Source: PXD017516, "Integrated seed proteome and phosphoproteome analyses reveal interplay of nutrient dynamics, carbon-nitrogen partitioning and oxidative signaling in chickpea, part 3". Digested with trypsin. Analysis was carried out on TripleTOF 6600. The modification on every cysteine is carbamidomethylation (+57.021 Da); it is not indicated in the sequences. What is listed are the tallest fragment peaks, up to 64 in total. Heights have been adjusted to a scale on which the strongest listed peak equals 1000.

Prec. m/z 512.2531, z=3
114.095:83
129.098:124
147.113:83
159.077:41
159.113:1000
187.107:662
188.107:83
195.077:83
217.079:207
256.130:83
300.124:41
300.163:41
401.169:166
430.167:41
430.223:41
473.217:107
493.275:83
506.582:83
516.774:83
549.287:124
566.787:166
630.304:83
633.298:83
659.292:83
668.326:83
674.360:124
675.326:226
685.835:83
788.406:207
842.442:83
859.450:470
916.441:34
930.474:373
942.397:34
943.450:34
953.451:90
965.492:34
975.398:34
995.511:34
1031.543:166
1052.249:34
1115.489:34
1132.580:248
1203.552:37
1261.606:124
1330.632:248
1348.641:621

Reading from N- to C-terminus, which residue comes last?
Lysine, i.e. K.

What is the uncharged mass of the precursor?
1533.737 Da. Working: subtract the proton mass 1.00728 from the m/z, then multiply by 3.

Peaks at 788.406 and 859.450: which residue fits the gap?
The two peaks differ by 71.044; this matches alanine (A), residue mass 71.037.

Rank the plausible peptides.
SVSETTAANYHNIK (prob. 0.99)

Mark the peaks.
y1 147.113, y5 674.360, y6 788.406, y7 859.450, y7^2 430.223, y8 930.474, y10 1132.580, y10^2 566.787, y11 1261.606, y12 1348.641, b2 187.107, y12-H2O 1330.632, b3-H2O 256.130, a2 159.113, precursor-NH3^3 506.582, int. SE 217.079

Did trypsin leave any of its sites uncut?
None were missed.

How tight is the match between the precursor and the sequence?
Theoretical m/z 512.2547; mass error -3.2 ppm.

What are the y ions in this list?
y1, y5, y6, y7, y8, y10, y11 and y12.

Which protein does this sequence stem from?
RNA methyltransferase (LOC101503755, A0A1S3EB04), residues 218 to 231.